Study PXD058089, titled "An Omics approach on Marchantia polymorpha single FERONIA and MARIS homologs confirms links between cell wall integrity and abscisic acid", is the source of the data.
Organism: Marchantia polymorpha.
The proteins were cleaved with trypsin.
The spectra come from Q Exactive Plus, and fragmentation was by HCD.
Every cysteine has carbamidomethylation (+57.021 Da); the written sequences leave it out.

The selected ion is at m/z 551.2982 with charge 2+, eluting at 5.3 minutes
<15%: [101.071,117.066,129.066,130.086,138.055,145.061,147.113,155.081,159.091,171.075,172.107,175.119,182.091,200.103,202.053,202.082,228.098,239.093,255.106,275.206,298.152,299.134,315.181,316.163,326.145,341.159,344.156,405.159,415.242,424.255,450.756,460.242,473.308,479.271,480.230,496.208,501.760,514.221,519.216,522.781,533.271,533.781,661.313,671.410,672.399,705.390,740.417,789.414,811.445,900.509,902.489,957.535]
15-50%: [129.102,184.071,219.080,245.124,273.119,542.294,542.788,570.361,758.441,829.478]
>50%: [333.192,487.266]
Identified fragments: 147.113: y1, 275.206: y2, 473.308: y4, 570.361: y5, 671.410: y6, 758.441: y7, 829.478: y8, 415.242: y8^2, 900.509: y9, 450.756: y9^2, 957.535: y10, 479.271: y10^2, 145.061: b2, 202.082: b3, 273.119: b4, 344.156: b5, 129.102: y1-18, 130.086: y1-17, 184.071: b3-18, 255.106: b4-18, 326.145: b5-18, 514.221: b7-18, 117.066: a2, 245.124: a4, 316.163: a5, 542.294: parent-18^2, 542.788: parent-17^2, 101.071: internal GA-28, 129.066: internal GA, 200.103: internal GAA, 424.255: internal PPTK
Putative peptide: GSGAASTPPTKK
Confidence: 99%
Molecular formula: C46H80N14O17; Precursor error: -0.7 ppm; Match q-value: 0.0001; Measured neutral mass: 1100.582 Da; Residues whose order the peaks leave open: G1-S2, P9-T10